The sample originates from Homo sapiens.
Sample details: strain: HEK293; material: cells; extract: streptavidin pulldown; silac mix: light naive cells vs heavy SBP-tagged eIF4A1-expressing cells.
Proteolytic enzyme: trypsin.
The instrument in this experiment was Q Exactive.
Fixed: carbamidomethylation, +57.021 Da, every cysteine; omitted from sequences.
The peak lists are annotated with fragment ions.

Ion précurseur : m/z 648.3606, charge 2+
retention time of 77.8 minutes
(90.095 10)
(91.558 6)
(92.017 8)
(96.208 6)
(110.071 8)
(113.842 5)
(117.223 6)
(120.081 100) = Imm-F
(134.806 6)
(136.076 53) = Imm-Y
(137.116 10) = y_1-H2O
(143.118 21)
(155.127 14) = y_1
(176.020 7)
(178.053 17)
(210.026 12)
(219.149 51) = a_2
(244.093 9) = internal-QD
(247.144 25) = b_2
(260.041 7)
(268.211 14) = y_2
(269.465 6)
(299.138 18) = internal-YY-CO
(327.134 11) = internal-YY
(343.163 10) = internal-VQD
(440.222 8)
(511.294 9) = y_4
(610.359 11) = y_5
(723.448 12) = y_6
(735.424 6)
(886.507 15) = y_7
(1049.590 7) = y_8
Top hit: VFYYLVQDLK(+8) (prob. 0.99)
Modified residues: a heavy SILAC label on K10; Calculated mass: 1294.7053 Da; Mass error: +1.1 ppm; Explained intensity: 72%; Cleavages seen: 7 of 9; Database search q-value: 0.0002; Stretches of unproven order: V1-F2, Q7-D8